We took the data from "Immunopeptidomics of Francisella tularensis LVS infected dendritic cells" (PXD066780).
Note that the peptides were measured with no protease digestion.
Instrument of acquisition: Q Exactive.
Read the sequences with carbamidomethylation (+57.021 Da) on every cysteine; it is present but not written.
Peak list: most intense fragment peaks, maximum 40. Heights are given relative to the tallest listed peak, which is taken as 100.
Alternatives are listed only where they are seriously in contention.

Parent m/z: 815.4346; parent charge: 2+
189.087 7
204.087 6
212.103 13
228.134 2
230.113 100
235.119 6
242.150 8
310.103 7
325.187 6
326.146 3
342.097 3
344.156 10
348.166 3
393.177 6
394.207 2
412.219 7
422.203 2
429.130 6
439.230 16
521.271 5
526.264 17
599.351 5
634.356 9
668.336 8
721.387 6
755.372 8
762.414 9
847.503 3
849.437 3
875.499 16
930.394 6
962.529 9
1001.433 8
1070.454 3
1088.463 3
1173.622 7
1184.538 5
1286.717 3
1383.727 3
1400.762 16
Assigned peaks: 230.11 = y(2), 344.16 = y(3), 668.34 = y(6), 755.37 = y(7), 242.15 = b(2), 599.35 = b(5), 762.41 = b(6), 875.50 = b(7), 962.53 = b(8), 1173.62 = b(10), 1286.72 = b(11), 1400.76 = b(12), 212.10 = y(2)-H2O, 326.15 = y(3)-H2O, 439.23 = y(4)-H2O, 1383.73 = b(12)-NH3, 847.50 = a(7), 228.13 = internal NL, 325.19 = internal PNL, 393.18 = internal TQY, 412.22 = internal ISPN, 521.27 = internal KTQY
Call: LQKTQYISPNLNPN - 0.99
Modified residues: none | Calculated mass: 1628.8522 Da | Precursor error: +1.5 ppm | Explained intensity: 72% | Bonds covered: 8 of 13 | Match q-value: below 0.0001 | Source protein: Telomerase protein component 1 (Tep1, P97499) | Residues: 825-838